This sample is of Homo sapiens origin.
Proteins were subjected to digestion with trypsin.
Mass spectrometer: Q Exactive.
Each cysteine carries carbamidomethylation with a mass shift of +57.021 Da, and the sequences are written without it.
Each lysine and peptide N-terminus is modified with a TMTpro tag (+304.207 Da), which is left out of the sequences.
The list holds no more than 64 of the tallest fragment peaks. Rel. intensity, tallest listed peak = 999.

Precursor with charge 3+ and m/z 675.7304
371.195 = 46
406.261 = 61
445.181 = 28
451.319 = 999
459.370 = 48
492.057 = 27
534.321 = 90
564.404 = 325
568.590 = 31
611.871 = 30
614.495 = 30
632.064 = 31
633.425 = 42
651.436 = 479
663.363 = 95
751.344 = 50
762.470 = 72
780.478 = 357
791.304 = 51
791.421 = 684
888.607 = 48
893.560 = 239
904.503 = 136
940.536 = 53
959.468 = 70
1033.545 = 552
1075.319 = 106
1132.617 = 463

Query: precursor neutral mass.
The neutral mass is 2024.169 Da, from (m/z − 1.00728) × 3.

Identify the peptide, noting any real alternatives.
TQEQLEVLESLK, 99%

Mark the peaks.
371.195: int. EQL, 406.261: b1, 451.319: y1, 534.321: b2, 564.404: y2, 633.425: y3-H2O, 651.436: y3, 663.363: b3, 762.470: y4-H2O, 780.478: y4, 791.421: b4, 893.560: y5, 904.503: b5, 1033.545: b6, 1132.617: b7

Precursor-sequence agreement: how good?
The calculated m/z comes out at 675.7290, for an error of +2.1 ppm.

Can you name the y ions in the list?
y1, y2, y3, y4 and y5.